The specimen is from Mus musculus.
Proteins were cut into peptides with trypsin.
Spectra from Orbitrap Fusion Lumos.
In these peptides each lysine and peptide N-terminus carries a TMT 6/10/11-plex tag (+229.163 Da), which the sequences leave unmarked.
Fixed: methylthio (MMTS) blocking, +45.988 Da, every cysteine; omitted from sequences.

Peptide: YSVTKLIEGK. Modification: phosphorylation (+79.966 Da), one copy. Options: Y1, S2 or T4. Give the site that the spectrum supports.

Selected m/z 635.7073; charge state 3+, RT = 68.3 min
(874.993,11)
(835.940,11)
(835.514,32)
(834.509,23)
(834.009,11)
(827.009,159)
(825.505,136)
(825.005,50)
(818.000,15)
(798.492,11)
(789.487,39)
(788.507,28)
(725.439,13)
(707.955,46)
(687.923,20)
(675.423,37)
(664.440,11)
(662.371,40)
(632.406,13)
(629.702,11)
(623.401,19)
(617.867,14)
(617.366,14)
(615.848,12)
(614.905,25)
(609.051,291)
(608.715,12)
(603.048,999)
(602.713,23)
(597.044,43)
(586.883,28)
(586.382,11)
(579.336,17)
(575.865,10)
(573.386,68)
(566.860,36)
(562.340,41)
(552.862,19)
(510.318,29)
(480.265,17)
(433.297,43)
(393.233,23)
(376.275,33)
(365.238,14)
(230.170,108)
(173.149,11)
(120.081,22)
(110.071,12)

The modification is placed on T4, which gives YSVT[Phospho]KLIEGK. On the basis of b2 at 480.265 and b3 at 579.336, the site that fits is T4, not S2. Checked against b1 at 393.233, b2 at 480.265 and b3 at 579.336: T4 fits, no fit for Y1.

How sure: 99%
Fragment ions: 603.048 parent-98^3, 230.170 tag ion, 573.386 y6^2, 707.955 y9-98^2, 433.297 y2, 562.340 y3, 662.371 b4-98, 675.423 y4, 566.860 b6-98^2, 376.275 y1, 510.318 b5-98^2, 788.507 y5, 614.905 y7-98^2, 393.233 b1, 687.923 b8-98^2, 623.401 b7-98^2, 480.265 b2, 579.336 b3, 365.238 a1, 615.848 b6^2, 629.702 parent-18^3, 664.440 y8-98^2